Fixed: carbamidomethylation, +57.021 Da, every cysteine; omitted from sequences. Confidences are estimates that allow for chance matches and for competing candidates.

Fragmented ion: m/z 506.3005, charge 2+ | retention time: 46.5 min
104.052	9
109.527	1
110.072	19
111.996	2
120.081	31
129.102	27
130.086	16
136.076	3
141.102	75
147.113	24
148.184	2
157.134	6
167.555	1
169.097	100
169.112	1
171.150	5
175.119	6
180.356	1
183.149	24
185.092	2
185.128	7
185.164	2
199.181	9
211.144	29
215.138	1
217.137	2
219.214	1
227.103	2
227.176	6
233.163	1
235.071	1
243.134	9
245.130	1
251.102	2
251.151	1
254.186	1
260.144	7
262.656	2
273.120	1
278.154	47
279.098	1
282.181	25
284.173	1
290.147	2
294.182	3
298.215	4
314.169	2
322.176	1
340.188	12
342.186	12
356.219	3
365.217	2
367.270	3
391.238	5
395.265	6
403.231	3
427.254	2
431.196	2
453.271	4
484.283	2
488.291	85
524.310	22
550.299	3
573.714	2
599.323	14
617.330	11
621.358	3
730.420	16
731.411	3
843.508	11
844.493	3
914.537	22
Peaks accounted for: 147.113 [y1], 278.154 [y2], 391.238 [y3], 488.291 [y4], 617.330 [y5], 730.420 [y6], 843.508 [y7], 914.537 [y8], 169.097 [b2], 282.181 [b3], 395.265 [b4], 524.310 [b5], 621.358 [b6], 129.102 [y1-18], 130.086 [y1-17], 260.144 [y2-18], 599.323 [y5-18], 141.102 [a2], 254.186 [a3], 367.270 [a4], 157.134 [internal AI-28], 183.149 [internal PI-28], 185.128 [internal AI], 199.181 [internal IL-28], 211.144 [internal PI], 215.138 [internal LE-28], 217.137 [internal IM-28], 227.103 [internal EP], 227.176 [internal IL], 243.134 [internal LE], 245.130 [internal IM], 298.215 [internal AIL], 322.176 [internal LEP-18], 340.188 [internal LEP], 342.186 [internal PIM], 356.219 [internal ILE], 427.254 [internal AILE], 453.271 [internal ILEP], 104.052 [Imm-M]
Leading candidate: PAILEPIMK, high, 99%
PTMs: none; Molecular formula: C47H82N10O12S; Precursor mass error: +3.0 ppm; Explained intensity: 85%; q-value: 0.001; Residues whose order the peaks leave open: none

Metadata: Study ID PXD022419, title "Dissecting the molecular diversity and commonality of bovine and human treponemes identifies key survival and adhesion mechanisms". The peptides result from digestion with trypsin. Analysis was carried out on Q Exactive.